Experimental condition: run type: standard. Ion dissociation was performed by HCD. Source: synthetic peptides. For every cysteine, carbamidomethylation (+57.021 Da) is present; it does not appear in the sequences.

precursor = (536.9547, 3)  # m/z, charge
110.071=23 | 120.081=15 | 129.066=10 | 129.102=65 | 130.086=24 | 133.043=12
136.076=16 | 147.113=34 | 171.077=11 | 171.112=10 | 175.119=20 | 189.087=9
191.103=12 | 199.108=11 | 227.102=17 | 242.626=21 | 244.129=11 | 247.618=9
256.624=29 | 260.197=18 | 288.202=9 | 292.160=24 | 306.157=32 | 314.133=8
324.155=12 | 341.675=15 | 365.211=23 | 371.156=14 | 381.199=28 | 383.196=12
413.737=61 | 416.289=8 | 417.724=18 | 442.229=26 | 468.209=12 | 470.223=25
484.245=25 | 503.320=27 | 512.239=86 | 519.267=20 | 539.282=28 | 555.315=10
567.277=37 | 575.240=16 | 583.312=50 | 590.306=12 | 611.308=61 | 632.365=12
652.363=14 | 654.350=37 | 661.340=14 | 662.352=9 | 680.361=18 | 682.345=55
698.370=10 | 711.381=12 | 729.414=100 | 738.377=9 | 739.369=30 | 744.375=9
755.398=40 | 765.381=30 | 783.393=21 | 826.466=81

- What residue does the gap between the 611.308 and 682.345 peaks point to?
  Gap 71.037: alanine (A), residue mass 71.037.

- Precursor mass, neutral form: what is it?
  The m/z less the proton mass (1.00728), all multiplied by 3, is 1607.842 Da.

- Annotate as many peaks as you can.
  147.113 = y1 +K | 260.197 = y2 +L | 416.289 = y4 +GV | 503.320 = y5 +S | 632.365 = y6 +E | 729.414 = y7 +P | 365.211 = y7(2+) | 826.466 = y8 +P | 413.737 = y8(2+) | 381.199 = b3 +RHS | 191.103 = b3(2+) | 512.239 = b4 +M | 256.624 = b4(2+) | 611.308 = b5 +V | 306.157 = b5(2+) | 682.345 = b6 +A | 341.675 = b6(2+) | 783.393 = b7 +T | 129.102 = y1-H2O | 130.086 = y1-NH3 | 247.618 = b4-H2O(2+) | 765.381 = b7-H2O | 383.196 = b7-H2O(2+) | 484.245 = a4 | 583.312 = a5 | 654.350 = a6 | 755.398 = a7 | 171.112 = int VA | 199.108 = int TP | 227.102 = int PE | 244.129 = int SGV | 314.133 = int PES | 324.155 = int PPE | 371.156 = int PESG | 468.209 = int PPESG | 470.223 = int PESGV | 567.277 = int PPESGV | 110.071 = Imm-H

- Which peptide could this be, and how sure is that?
  1. RHSMVATPPESGVLK [0.99]

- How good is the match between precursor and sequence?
  Against the calculated m/z of 536.9557, the error is -1.9 ppm.

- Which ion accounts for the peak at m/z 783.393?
  That's b7 at m/z 783.393, in other words the first 7 residues (RHSMVAT), charge 1+.

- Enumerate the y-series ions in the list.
  y1, y2, y4, y5, y6, y7 and y8.

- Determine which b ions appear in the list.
  b3, b4, b5, b6 and b7.